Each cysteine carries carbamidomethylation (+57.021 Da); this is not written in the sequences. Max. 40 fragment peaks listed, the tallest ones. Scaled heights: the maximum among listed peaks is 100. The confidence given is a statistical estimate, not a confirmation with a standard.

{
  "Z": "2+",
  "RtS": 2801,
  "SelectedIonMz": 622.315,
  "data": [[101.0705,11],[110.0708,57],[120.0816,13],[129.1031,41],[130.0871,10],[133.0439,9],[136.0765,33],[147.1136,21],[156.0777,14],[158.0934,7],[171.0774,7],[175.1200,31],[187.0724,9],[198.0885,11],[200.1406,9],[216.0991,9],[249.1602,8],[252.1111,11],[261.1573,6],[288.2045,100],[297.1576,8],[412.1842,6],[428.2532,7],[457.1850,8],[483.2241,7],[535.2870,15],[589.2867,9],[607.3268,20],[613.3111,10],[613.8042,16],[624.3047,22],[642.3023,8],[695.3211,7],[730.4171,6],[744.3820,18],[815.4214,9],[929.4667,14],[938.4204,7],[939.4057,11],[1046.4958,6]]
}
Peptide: QSVNAHGFDIR 99%
Formula: C53H82N18O17; Theoretical neutral mass: 1242.6105 Da; Cleavages seen: 7 of 10; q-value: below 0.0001; Residues the ladder does not order: Q1-S2, G7-D9
Peak labels: 175.12 -> y1, 288.20 -> y2, 607.33 -> y5, 744.38 -> y6, 815.42 -> y7, 929.47 -> y8, 216.10 -> b2, 158.09 -> y1-NH3, 198.09 -> b2-H2O, 297.16 -> b3-H2O, 412.18 -> b4-NH3, 483.22 -> b5-NH3, 938.42 -> b9-H2O, 939.41 -> b9-NH3, 101.07 -> a1, 613.31 -> p-H2O²⁺, 613.80 -> p-NH3²⁺, 457.19 -> internal-HGFD, 110.07 -> H immonium, 120.08 -> F immonium

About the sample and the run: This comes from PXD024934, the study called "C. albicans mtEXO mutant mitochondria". Species sampled: Candida albicans. The peptides come from proteins digested with trypsin. Recorded with HCD fragmentation (instrument: LTQ Orbitrap Elite).